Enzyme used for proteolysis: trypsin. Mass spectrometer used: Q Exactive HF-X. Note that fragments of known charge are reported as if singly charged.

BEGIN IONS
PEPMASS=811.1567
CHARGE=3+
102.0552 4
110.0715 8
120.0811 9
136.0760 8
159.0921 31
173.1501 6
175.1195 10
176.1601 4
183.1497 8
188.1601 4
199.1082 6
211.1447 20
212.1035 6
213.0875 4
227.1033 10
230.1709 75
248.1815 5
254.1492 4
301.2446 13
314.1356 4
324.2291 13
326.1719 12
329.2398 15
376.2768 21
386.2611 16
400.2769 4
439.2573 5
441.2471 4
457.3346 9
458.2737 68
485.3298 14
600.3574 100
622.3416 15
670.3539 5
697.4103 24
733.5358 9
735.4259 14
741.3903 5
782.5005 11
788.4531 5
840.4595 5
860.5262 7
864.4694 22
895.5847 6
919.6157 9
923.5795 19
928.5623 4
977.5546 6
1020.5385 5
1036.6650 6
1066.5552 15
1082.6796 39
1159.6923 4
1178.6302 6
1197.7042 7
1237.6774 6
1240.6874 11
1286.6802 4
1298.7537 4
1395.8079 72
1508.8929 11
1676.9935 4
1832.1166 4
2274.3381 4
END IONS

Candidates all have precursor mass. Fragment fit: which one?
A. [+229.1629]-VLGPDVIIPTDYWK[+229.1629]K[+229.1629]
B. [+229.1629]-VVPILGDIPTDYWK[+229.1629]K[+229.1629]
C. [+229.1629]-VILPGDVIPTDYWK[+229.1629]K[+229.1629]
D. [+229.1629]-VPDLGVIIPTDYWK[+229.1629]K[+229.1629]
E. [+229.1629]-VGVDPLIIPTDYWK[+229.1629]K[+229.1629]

The answer is E. How many b and y ions match? 11 for A, 11 for B, 11 for C, 11 for D and 16 for E.

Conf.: confident
Fragment ions: y1 +K[+229.1629] 376.2768 | y2 +K[+229.1629] 733.5358 | y3 +W 919.6157 | y4 +Y 1082.6796 | y5 +D 1197.7042 | y6 +T 1298.7537 | y7 +P 1395.8079 | y8 +I 1508.8929 | y11 +PLI 1832.1166 | b1 +[+229.1629]-V 329.2398 | b2 +G 386.2611 | b3 +V 485.3298 | b4 +D 600.3574 | b5 +P 697.4103 | b7 +LI 923.5795 | b8 +I 1036.6650 | a1 301.2446 | a3 457.3346 | a7 895.5847 | internal-PL-CO 183.1497 | internal-PT 199.1082 | internal-PL 211.1447 | internal-DP 213.0875 | internal-PTD 314.1356 | internal-PLI 324.2291 | internal-DPL 326.1719 | internal-DPLI 439.2573 | internal-PTDYWK[+229.1629] 1020.5385 | Y immonium 136.0760 | W immonium 159.0921 | cleaved tag 230.1709